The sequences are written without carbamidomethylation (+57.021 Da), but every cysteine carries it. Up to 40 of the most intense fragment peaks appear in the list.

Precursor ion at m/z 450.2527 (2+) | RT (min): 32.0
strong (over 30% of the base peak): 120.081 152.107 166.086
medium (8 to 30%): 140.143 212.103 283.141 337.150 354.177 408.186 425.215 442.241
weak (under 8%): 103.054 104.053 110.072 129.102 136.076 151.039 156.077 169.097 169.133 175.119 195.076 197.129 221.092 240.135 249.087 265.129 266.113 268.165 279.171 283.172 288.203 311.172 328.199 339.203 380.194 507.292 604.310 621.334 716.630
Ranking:
  NPAAAK[Crotonyl]LF (0.90)
Modified residues: crotonylation on K6 | Elemental formula: C43H66N10O11 | Monoisotopic mass: 898.4913 Da | Mass error: -0.5 ppm | Cleavages seen: 6 of 7 | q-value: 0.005 | Source protein: Glycine betaine/proline betaine-binding periplasmic protein (proX, P0AFM3) | Species: Escherichia coli | Precursor neutral mass: 898.491 Da | Residues the ladder does not order: N1-P2
Interpreted peaks: 120.08 immonium F | 166.09 y1 | 425.22 b5 | 354.18 b4 | 408.19 b5-17 | 212.10 b2 | 337.15 b4-17 | 283.14 b3 | 604.31 b6-17 | 621.33 b6 | 311.17 b6^2 | 279.17 y2 | 265.13 b3-18 | 240.14 int. PAA | 339.20 int. AAK[Crotonyl] | 268.17 int. AK[Crotonyl] | 507.29 int. PAAAK[Crotonyl] | 195.08 b2-17 | 266.11 b3-17 | 169.10 int. PA

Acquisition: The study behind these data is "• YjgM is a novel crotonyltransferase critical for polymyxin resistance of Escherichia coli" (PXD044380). The sample was sourced from Escherichia coli. Sample conditions: material: whole-cell protein; genotype: wild type; extract: crotonyl-lysine peptide enrichment. Digestion of the proteins employed trypsin. Note that the data were acquired on Q Exactive with HCD fragmentation.